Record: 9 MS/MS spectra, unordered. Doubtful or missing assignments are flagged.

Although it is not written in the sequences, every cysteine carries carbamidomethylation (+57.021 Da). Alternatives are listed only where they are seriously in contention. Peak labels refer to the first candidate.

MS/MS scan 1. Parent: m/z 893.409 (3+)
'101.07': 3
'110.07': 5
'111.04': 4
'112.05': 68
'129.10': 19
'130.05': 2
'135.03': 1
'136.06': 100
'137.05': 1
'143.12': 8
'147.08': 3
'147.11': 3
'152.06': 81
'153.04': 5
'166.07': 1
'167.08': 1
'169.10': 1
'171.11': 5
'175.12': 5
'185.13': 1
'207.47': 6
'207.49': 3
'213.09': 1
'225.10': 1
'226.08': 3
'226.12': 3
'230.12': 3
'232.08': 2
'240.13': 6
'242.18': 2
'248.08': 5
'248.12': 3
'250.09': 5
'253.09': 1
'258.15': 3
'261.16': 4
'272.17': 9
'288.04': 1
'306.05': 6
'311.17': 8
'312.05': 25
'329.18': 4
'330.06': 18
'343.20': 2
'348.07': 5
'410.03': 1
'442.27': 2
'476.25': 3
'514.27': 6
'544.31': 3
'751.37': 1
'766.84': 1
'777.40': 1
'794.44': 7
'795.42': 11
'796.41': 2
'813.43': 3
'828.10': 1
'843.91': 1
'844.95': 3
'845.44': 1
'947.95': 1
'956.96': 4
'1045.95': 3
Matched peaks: 147.11 is y1 +K, 261.16 is y2 +N, 476.25 is y4 +SQ, 171.11 is b2 +AV, 258.15 is b3 +S, 329.18 is b4 +A, 442.27 is b5 +L, 129.10 is y1-H2O, 230.12 is y4-NH3²⁺, 240.13 is b3-H2O, 311.17 is b4-H2O, 143.12 is a2, 101.07 is imm. Q
Peptide: AVSALKPTRPSSSAS(+79.97)ASS(+79.97)QTQSQNK - 10%; alternatively AVSALKPTRPSSSAS(+79.97)AS(+79.97)SQTQSQNK - 10%; alternatively AVSALKPTRPSSSASAS(+79.97)S(+79.97)QTQSQNK - 5%; alternatively AVSALKPTRPSSS(+79.97)ASAS(+79.97)SQTQSQNK - 5%; alternatively none of these - 70%

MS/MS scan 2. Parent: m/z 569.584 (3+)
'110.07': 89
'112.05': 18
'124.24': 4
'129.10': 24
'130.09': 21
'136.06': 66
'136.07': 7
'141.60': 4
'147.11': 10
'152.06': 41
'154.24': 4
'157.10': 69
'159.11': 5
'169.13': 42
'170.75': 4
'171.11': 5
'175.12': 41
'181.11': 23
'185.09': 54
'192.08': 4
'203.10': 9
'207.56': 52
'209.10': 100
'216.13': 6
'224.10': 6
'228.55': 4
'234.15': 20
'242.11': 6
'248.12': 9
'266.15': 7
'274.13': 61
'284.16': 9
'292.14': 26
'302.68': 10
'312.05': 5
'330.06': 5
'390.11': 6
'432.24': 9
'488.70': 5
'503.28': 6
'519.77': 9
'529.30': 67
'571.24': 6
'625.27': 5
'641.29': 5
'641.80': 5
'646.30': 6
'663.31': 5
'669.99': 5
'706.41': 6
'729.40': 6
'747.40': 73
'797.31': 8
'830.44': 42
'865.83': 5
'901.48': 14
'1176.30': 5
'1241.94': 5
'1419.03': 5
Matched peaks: 147.11 is y1 +K, 234.15 is y2 +S, 432.24 is y4 +PT, 529.30 is y5 +P, 625.27 is y12²⁺, 185.09 is b2 +SP, 284.16 is b3 +V, 129.10 is y1-H2O, 130.09 is y1-NH3, 216.13 is y2-H2O, 663.31 is y14-H3PO4²⁺, 266.15 is b3-H2O, 641.29 is b8-H2O, 157.10 is a2, 110.07 is imm. H
Peptide: SPVSSSGGHNTS(+79.97)PPTSK - 60%; alternatively SPVSSSGGHNT(+79.97)SPPTSK - 15%; alternatively SPVSSS(+79.97)GGHNTSPPTSK - 10%; alternatively none of these - 15%
Taxon: Neurospora crassa

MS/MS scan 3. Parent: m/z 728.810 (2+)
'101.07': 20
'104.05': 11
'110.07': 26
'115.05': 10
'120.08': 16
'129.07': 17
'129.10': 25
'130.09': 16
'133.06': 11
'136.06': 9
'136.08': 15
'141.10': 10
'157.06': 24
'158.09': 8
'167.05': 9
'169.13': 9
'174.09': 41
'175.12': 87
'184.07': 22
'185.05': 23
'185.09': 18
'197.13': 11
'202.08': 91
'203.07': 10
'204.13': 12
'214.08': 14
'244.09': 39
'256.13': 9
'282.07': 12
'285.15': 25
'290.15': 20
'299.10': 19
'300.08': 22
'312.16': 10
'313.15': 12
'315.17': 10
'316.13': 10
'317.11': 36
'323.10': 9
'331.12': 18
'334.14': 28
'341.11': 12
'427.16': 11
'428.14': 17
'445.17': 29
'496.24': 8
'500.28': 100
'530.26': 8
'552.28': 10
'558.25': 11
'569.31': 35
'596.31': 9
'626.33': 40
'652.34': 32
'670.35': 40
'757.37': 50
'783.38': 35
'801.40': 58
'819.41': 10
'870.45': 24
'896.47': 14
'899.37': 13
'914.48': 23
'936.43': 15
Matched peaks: 175.12 is y1 +R, 290.15 is y2 +D, 500.28 is y4 +PL, 899.37 is y7 +MTS(+79.97), 202.08 is b2 +NS, 317.11 is b3 +D, 445.17 is b4 +Q, 558.25 is b5 +I, 158.09 is y1-NH3, 569.31 is y5-H3PO4, 670.35 is y6-H3PO4, 801.40 is y7-H3PO4, 914.48 is y8-H3PO4, 184.07 is b2-H2O, 185.05 is b2-NH3, 299.10 is b3-H2O, 300.08 is b3-NH3, 427.16 is b4-H2O, 428.14 is b4-NH3, 174.09 is a2, 530.26 is a5, 203.07 is int SD, 244.09 is int DQ, 331.12 is int SDQ, 101.07 is imm. Q, 104.05 is imm. M
Peptide: NSDQIMTS(+79.97)PLDR - 99%
Intensity explained: 56%
Taxon: Neurospora crassa

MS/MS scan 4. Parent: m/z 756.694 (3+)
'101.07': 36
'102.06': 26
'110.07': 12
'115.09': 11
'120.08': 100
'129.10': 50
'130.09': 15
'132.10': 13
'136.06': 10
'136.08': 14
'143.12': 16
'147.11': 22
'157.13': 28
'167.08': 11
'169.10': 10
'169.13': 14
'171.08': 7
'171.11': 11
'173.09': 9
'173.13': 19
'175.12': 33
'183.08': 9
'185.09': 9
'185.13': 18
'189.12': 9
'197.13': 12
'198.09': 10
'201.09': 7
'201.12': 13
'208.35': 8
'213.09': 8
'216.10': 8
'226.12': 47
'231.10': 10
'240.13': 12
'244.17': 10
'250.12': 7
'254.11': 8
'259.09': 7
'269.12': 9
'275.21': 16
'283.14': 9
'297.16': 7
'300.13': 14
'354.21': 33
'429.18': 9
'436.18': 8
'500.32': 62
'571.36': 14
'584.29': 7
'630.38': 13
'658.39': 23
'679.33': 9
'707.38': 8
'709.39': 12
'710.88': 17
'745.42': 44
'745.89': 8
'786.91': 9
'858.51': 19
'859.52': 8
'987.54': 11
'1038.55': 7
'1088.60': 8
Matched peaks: no ion series assigned
Peptide: no reliable match

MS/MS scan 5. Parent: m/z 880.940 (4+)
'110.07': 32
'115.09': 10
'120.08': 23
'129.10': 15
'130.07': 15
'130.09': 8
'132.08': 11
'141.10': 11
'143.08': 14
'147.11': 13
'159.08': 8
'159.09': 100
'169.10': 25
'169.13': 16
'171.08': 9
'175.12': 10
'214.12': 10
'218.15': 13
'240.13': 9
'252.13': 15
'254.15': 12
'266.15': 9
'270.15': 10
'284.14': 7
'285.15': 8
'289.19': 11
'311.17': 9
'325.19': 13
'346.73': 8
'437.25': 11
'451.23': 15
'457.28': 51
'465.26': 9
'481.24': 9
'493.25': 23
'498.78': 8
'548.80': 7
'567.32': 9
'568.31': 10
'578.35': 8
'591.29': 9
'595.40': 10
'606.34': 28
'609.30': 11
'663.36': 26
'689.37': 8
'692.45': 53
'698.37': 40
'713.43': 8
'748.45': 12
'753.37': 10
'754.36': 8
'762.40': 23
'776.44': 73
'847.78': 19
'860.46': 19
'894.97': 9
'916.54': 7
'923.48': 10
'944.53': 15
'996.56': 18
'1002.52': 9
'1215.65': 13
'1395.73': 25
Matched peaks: 147.11 is y1 +K, 218.15 is y2 +A, 289.19 is y3 +A, 457.28 is y5 +PA, 713.43 is y7 +KQ, 996.56 is y9 +PW, 498.78 is y9²⁺, 1395.73 is y14, 698.37 is y14²⁺, 762.40 is y16²⁺ +GA, 860.46 is y18²⁺ +PV, 143.08 is b2 +AA, 214.12 is b3 +A, 285.15 is b4 +A, 493.25 is b6 +AH, 606.34 is b7 +I, 663.36 is b8 +G, 776.44 is b9 +L, 437.25 is b10²⁺ +P, 944.53 is b11 +A, 129.10 is y1-H2O, 130.09 is y1-NH3, 568.31 is y6-NH3, 689.37 is y14-H2O²⁺, 894.97 is y19-H3PO4²⁺, 923.48 is y20-H3PO4²⁺, 1002.52 is y22-H3PO4²⁺, 1215.65 is b14-H2O, 115.09 is a2, 465.26 is a6, 916.54 is a11, 141.10 is int PA-CO, 159.08 is int GT, 169.10 is int PA, 240.13 is int APA, 252.13 is int PAT-H2O, 254.15 is int PVG, 270.15 is int PAT, 284.14 is int PW, 311.17 is int PAAA, 325.19 is int PVGA, 110.07 is imm. H, 159.09 is imm. W
Peptide: AAAAAHIGLPATSTWGTGS(+79.97)PVGAPASGSPWKQPAAAK - 98%
Intensity explained: 74%
Taxon: Neurospora crassa

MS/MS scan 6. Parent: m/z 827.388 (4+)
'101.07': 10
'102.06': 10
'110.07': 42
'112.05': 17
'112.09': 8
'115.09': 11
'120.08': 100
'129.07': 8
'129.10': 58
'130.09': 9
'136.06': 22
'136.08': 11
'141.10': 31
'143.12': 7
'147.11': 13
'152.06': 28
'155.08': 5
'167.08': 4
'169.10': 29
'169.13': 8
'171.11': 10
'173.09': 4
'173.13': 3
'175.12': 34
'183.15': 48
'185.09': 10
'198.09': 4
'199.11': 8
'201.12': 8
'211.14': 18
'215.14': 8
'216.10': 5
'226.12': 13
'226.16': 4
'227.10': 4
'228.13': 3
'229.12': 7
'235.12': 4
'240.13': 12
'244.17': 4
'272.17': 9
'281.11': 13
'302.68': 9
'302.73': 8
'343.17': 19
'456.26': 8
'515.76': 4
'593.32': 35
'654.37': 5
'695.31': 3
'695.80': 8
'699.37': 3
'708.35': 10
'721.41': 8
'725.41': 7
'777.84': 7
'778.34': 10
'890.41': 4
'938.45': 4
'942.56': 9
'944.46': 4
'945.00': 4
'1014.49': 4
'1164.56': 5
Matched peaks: 175.12 is y1 +R, 272.17 is y2 +P, 456.26 is y4 +PS, 593.32 is y5 +H, 708.35 is y6 +D, 1164.56 is y10, 169.10 is b2 +PA, 141.10 is a2, 101.07 is imm. Q, 102.06 is imm. E, 110.07 is imm. H, 112.09 is imm. R-NH3
Peptide: PAPIEEGSNT(+79.97)PGRQSPGHHIELVDDHPSPR - 30%; alternatively PAPIEEGSNTPGRQS(+79.97)PGHHIELVDDHPSPR - 20%; alternatively PAPIEEGS(+79.97)NTPGRQSPGHHIELVDDHPSPR - 10%; alternatively none of these - 40%

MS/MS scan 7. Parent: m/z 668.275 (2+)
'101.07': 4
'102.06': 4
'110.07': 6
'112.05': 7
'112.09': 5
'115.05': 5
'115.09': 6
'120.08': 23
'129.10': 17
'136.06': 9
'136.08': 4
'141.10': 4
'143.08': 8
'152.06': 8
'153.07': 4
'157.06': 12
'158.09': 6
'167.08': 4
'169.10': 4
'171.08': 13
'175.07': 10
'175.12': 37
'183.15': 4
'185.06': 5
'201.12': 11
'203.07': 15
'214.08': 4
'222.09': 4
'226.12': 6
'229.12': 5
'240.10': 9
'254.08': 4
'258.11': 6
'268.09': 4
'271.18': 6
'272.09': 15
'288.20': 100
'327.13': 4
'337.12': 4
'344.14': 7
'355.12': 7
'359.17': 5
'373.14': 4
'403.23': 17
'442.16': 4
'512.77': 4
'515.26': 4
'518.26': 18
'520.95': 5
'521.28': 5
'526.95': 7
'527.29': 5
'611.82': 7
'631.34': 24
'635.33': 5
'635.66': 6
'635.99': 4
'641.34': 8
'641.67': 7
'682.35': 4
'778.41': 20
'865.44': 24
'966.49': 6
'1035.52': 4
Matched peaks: 175.12 is y1 +R, 288.20 is y2 +L, 403.23 is y3 +D, 518.26 is y4 +D, 631.34 is y5 +L, 778.41 is y6 +F, 865.44 is y7 +S, 966.49 is y8 +T, 203.07 is b2 +SD, 158.09 is y1-NH3, 271.18 is y2-NH3, 1035.52 is y9-H3PO4, 185.06 is b2-H2O, 272.09 is b3-H3PO4, 373.14 is b4-H3PO4, 175.07 is a2, 201.12 is int LD-CO, 229.12 is int LD, 344.14 is int LDD, 112.09 is imm. R-NH3, 120.08 is imm. F
Peptide: SDS(+79.97)TSFLDDLR - 95%
Intensity explained: 59%
Taxon: Neurospora crassa

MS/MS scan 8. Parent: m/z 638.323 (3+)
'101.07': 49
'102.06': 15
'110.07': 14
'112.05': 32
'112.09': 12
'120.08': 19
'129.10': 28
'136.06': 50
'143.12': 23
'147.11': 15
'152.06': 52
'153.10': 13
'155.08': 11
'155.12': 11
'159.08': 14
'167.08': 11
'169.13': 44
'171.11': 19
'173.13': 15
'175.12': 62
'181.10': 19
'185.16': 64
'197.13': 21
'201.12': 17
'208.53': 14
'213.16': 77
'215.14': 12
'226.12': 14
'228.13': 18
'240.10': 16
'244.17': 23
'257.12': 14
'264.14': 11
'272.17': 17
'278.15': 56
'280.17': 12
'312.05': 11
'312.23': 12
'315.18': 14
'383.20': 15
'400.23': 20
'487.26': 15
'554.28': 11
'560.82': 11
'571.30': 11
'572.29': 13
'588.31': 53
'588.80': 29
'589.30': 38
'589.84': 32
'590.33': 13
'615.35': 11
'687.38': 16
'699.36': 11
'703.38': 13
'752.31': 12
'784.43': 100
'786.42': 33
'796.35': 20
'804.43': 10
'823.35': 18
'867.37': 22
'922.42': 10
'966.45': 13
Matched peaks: 175.12 is y1 +R, 400.23 is y3 +PQ, 487.26 is y4 +S, 588.31 is y5 +T, 687.38 is y6 +V, 784.43 is y7 +P, 383.20 is y3-NH3, 181.10 is b2-H3PO4, 278.15 is b3-H3PO4, 703.38 is b7-H3PO4, 804.43 is b8-H3PO4, 101.07 is imm. Q, 112.09 is imm. R-NH3
Peptide: T(+79.97)PPPQSLTVQPVTSPQR - 75%; alternatively TPPPQSLT(+79.97)VQPVTSPQR - 15%; alternatively TPPPQS(+79.97)LTVQPVTSPQR - 10%
Taxon: Neurospora crassa

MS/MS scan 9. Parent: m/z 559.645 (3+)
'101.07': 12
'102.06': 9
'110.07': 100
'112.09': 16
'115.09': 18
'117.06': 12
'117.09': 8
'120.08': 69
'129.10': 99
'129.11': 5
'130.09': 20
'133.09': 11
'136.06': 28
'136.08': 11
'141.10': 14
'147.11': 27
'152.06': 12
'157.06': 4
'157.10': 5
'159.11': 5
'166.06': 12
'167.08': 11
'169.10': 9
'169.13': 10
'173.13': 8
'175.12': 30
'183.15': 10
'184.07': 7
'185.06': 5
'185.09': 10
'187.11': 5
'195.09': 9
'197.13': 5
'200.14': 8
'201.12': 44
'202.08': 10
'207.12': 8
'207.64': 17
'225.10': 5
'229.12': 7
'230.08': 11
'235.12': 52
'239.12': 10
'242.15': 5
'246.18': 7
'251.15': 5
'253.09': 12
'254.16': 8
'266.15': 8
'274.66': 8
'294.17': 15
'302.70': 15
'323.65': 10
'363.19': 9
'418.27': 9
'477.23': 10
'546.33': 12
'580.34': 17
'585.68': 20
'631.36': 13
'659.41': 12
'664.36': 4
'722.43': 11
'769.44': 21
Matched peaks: 147.11 is y1 +K, 246.18 is y2 +V, 159.11 is y3²⁺ +A, 418.27 is y4 +T, 546.33 is y5 +Q, 659.41 is y6 +L, 230.08 is b2 +ND, 129.10 is y1-H2O, 130.09 is y1-NH3, 201.12 is y4-NH3²⁺, 323.65 is b6-NH3²⁺, 202.08 is a2, 101.07 is imm. Q, 102.06 is imm. E, 120.08 is imm. F
Peptide: NDFAKSLEILQTAVK - 99%
Intensity explained: 35%
Taxon: Neurospora crassa

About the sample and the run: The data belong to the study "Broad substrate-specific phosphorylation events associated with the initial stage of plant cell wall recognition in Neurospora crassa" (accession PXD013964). Sample source (organism): Neurospora crassa. Proteins were digested with trypsin. What were the spectra measured on? Q Exactive.